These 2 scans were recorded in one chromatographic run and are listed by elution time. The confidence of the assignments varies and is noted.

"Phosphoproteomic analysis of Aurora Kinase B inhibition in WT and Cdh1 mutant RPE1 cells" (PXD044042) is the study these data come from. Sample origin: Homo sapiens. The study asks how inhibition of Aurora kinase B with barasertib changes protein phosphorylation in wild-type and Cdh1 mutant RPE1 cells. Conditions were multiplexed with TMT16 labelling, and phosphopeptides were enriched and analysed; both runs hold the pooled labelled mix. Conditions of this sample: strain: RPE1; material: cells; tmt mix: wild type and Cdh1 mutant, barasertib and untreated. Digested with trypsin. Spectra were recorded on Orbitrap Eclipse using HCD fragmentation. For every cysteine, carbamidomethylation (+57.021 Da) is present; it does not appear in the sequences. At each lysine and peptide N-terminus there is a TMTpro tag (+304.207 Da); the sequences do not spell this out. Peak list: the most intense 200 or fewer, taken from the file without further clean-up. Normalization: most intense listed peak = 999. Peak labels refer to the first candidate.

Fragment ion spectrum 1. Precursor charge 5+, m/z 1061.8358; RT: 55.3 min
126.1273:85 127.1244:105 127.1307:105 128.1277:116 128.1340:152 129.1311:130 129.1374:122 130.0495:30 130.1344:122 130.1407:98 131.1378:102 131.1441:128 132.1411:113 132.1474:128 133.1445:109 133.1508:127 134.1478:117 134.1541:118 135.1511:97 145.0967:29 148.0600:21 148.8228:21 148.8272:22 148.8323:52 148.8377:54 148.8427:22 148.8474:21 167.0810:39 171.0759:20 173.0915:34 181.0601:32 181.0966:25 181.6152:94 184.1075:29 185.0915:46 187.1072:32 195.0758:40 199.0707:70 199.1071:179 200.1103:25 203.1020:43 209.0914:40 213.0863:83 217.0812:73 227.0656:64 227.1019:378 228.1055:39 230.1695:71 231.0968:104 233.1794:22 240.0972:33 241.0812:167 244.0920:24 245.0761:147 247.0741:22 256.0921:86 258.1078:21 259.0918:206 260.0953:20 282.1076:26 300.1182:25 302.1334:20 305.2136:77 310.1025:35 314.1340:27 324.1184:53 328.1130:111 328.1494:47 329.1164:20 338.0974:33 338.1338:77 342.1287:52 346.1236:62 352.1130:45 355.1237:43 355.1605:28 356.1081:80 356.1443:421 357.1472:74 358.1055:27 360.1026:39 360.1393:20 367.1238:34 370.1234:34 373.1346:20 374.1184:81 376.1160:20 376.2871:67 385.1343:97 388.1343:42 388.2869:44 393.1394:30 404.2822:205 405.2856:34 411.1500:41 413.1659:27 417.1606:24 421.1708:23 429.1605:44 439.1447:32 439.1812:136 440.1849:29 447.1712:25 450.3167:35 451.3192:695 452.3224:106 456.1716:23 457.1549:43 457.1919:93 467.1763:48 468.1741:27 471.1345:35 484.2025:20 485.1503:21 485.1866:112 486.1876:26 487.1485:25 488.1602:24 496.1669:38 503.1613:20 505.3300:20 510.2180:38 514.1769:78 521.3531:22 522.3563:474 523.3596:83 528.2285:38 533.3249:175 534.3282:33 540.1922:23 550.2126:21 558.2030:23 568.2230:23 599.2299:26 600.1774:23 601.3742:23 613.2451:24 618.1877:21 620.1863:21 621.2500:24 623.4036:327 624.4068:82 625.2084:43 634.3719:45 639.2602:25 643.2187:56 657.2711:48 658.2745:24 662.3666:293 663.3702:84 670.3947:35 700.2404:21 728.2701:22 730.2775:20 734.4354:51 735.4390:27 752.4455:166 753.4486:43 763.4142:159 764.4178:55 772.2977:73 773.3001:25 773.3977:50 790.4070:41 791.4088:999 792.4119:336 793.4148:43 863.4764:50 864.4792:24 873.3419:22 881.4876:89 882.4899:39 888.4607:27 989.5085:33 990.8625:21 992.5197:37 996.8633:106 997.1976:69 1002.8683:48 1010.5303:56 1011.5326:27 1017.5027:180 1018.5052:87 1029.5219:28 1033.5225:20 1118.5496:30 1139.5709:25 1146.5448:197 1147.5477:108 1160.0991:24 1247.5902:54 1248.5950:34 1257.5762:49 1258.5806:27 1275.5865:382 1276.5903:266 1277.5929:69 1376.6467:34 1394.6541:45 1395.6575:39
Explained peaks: tag reporter = 126.13, tag reporter = 127.12, tag reporter = 127.13, tag reporter = 128.13, tag reporter = 128.13, tag reporter = 129.13, tag reporter = 129.14, tag reporter = 130.13, tag reporter = 130.14, tag reporter = 131.14, tag reporter = 131.14, tag reporter = 132.14, tag reporter = 132.15, tag reporter = 133.14, tag reporter = 133.15, tag reporter = 134.15, tag reporter = 134.15, tag reporter = 135.15, internal-TA-CO = 145.10, internal-TA = 173.09, internal-TT-H2O = 185.09, internal-DT-H2O = 199.07, internal-EP-CO = 199.11, internal-EP-CO iso1 = 200.11, internal-TT = 203.10, internal-EP-H2O = 209.09, internal-ET-H2O = 213.09, internal-DT = 217.08, internal-ED-H2O = 227.07, internal-EP = 227.10, internal-EP iso1 = 228.11, internal-ET = 231.10, internal-EQ-H2O = 240.10, internal-EE-H2O = 241.08, internal-QD = 244.09, internal-ED = 245.08, internal-MD = 247.07, internal-EQ = 258.11, internal-EE = 259.09, internal-EE iso1 = 260.10, internal-ETA = 302.13, intact tag = 305.21, internal-EDT-H2O = 328.11, internal-EDT-H2O iso1 = 329.12, internal-EEP-H2O = 338.13, internal-EET-H2O = 342.13, internal-EDT = 346.12, internal-EQD-H2O = 355.12, internal-EDE-H2O = 356.11, internal-EEP = 356.14, internal-EEP iso1 = 357.15, internal-EMD-H2O = 358.11, internal-DED = 360.10, internal-EET = 360.14, internal-EEE-H2O = 370.12, internal-EQD = 373.13, internal-EDE = 374.12, internal-EMD = 376.12, a_1 = 376.29, internal-EEE = 388.13, b_1 = 404.28, b_1 iso1 = 405.29, internal-TAED = 417.16, internal-EDTT = 447.17, y_1 = 451.32, y_1 iso1 = 452.32, internal-PEET = 457.19, internal-EEEP = 485.19, internal-EEEP iso1 = 486.19, internal-QDED = 488.16, internal-EDEE = 503.16, a_2 = 505.33, y_2 = 522.36, y_2 iso1 = 523.36, internal-PEETA = 528.23, b_2 = 533.32, b_2 iso1 = 534.33, y_3 = 623.40, y_3 iso1 = 624.41, a_3 = 634.37, internal-PEETAE = 657.27, internal-PEETAE iso1 = 658.27, b_3 = 662.37, b_3 iso1 = 663.37, y_4-H2O = 734.44, y_4-H2O iso1 = 735.44, y_4 = 752.45, y_4 iso1 = 753.45, a_4 = 763.41, a_4 iso1 = 764.42, b_4-H2O = 773.40, b_4 = 791.41, b_4 iso1 = 792.41, b_4 iso2 = 793.41, y_5-H2O = 863.48, y_5-H2O iso1 = 864.48, y_5 = 881.49, y_5 iso1 = 882.49, b_5 = 888.46, a_6 = 989.51, y_6-H2O = 992.52, y_6 = 1010.53, y_6 iso1 = 1011.53, b_6 = 1017.50, b_6 iso1 = 1018.51, a_7 = 1118.55, y_7 = 1139.57, b_7 = 1146.54, b_7 iso1 = 1147.55, a_8 = 1247.59, a_8 iso1 = 1248.60, b_8-H2O = 1257.58, b_8-H2O iso1 = 1258.58, b_8 = 1275.59, b_8 iso1 = 1276.59, b_8 iso2 = 1277.59, y_10-H3PO4 = 1394.65, y_10-H3PO4 iso1 = 1395.66
Top candidate: VEEEPEEEPEETAEDTTEDTEQDEDEEMDVGT[+79.9663]DEEEETAK
Est. probability: 60%
Close rivals: VEEEPEEEPEET[+79.9663]AEDTTEDTEQDEDEEMDVGTDEEEETAK - 10%; VEEEPEEEPEETAEDT[+79.9663]TEDTEQDEDEEMDVGTDEEEETAK - 5%; VEEEPEEEPEETAEDTTEDT[+79.9663]EQDEDEEMDVGTDEEEETAK - 5%
The fragments leave the site open.
Precursor neutral mass: 5304.143 Da

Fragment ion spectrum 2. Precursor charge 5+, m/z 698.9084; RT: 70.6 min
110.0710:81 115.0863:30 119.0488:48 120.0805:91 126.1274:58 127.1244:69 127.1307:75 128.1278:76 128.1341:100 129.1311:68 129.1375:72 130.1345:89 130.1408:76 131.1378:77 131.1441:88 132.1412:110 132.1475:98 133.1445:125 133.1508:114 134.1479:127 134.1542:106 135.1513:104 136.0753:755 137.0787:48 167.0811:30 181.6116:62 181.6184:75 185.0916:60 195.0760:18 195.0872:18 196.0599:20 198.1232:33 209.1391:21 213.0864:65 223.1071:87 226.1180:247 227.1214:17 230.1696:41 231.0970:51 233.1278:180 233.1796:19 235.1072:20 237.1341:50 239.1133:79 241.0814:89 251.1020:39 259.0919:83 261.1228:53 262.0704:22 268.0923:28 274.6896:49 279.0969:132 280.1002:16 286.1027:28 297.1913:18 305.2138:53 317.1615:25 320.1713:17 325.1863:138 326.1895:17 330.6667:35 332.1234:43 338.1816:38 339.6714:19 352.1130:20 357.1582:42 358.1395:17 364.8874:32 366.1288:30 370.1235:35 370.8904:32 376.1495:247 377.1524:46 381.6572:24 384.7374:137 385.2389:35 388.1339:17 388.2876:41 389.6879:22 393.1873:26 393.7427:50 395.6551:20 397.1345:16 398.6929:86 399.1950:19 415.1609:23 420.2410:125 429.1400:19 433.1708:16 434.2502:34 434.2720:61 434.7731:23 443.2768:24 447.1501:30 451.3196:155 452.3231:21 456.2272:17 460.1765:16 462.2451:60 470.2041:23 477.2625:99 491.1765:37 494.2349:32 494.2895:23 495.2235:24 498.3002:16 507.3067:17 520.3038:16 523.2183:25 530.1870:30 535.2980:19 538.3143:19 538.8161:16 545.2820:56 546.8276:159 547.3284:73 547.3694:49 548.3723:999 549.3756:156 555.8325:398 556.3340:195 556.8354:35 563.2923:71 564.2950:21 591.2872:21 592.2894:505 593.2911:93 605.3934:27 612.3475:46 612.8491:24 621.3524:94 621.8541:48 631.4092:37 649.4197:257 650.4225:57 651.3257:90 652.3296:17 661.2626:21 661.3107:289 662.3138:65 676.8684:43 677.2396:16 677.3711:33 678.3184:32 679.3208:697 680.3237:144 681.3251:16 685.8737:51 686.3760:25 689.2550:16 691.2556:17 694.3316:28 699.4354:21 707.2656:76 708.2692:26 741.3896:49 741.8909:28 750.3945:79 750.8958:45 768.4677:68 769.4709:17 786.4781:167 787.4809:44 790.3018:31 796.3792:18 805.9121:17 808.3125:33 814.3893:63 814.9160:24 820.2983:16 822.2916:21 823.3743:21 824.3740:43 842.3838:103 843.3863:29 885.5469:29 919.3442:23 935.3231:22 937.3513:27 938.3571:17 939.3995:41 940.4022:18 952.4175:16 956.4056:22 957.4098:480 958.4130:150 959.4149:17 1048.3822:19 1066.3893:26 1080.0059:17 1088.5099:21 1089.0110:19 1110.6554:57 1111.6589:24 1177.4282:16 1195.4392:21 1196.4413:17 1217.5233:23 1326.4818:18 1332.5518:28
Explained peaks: imm. H = 110.07, imm. F = 120.08, tag reporter = 126.13, tag reporter = 127.12, tag reporter = 127.13, tag reporter = 128.13, tag reporter = 128.13, tag reporter = 129.13, tag reporter = 129.14, tag reporter = 130.13, tag reporter = 130.14, tag reporter = 131.14, tag reporter = 131.14, tag reporter = 132.14, tag reporter = 132.15, tag reporter = 133.14, tag reporter = 133.15, tag reporter = 134.15, tag reporter = 134.15, tag reporter = 135.15, imm. Y = 136.08, imm. Y iso1 = 137.08, internal-DP-CO = 185.09, internal-PQ-CO = 198.12, internal-VH-CO = 209.14, internal-DP = 213.09, internal-SY-CO = 223.11, internal-PQ = 226.12, internal-PQ iso1 = 227.12, internal-TE = 231.10, internal-PY-CO = 233.13, internal-VH = 237.13, internal-HT = 239.11, internal-EE-H2O = 241.08, internal-SY = 251.10, internal-EE = 259.09, internal-PY = 261.12, y_2^2 = 274.69, internal-YD = 279.10, internal-YD iso1 = 280.10, intact tag = 305.21, internal-VHT-H2O = 320.17, internal-PQV = 325.19, internal-PQV iso1 = 326.19, internal-VHT = 338.18, internal-MPQ = 357.16, internal-EMP = 358.14, internal-DSY = 366.13, internal-EEE-H2O = 370.12, y_7^3 = 370.89, internal-YDP = 376.15, internal-YDP iso1 = 377.15, y_4-H2O^2 = 384.74, y_4-H2O^2 iso1 = 385.24, internal-EEE = 388.13, y_4^2 = 393.74, b_1 = 420.24, y_5-H2O^2 = 434.27, y_5-H2O^2 iso1 = 434.77, y_5^2 = 443.28, y_1 = 451.32, y_1 iso1 = 452.32, internal-MPQV = 456.23, internal-PQVH = 462.25, b_2 = 477.26, internal-DPYD = 491.18, y_6-H2O^2 = 498.30, y_6^2 = 507.31, internal-PYDF = 523.22, y_7-H2O^2 = 546.83, y_7-H2O^2 iso1 = 547.33, y_2 = 548.37, y_2 iso1 = 549.38, y_7^2 = 555.83, y_7^2 iso1 = 556.33, y_7^2 iso2 = 556.84, internal-PQVHT = 563.29, internal-PQVHT iso1 = 564.30, b_3 = 592.29, b_3 iso1 = 593.29, y_8-H2O^2 = 612.35, y_8-H2O^2 iso1 = 612.85, y_8^2 = 621.35, y_8^2 iso1 = 621.85, y_3-H2O = 631.41, y_3 = 649.42, y_3 iso1 = 650.42, a_4 = 651.33, a_4 iso1 = 652.33, b_4-H2O = 661.31, b_4-H2O iso1 = 662.31, y_9-H2O^2 = 676.87, y_9-H2O^2 iso1 = 677.37, b_4 = 679.32, b_4 iso1 = 680.32, b_4 iso2 = 681.33, y_9^2 = 685.87, y_9^2 iso1 = 686.38, y_10-H2O^2 = 741.39, y_10-H2O^2 iso1 = 741.89, y_10^2 = 750.39, y_10^2 iso1 = 750.90, y_4-H2O = 768.47, y_4-H2O iso1 = 769.47, y_4 = 786.48, y_4 iso1 = 787.48, y_11-H2O^2 = 805.91, a_5 = 814.39, y_11^2 = 814.92, b_5-H2O = 824.37, b_5 = 842.38, b_5 iso1 = 843.39, y_5 = 885.55, b_6-H2O = 939.40, b_6-H2O iso1 = 940.40, b_6 = 957.41, b_6 iso1 = 958.41, b_6 iso2 = 959.41, y_16-H3PO4^2 = 1088.51, y_16-H3PO4^2 iso1 = 1089.01, y_7 = 1110.66, y_7 iso1 = 1111.66, b_8 = 1217.52, b_9 = 1332.55
Top candidate: DGDSYDPYDFS[+79.9663]DTEEEMPQVHTPK
Est. probability: 75%
Close rivals: DGDSYDPYDFSDT[+79.9663]EEEMPQVHTPK - 25%
The fragments leave the site open.
Organism: Homo sapiens | Precursor neutral mass: 3489.506 Da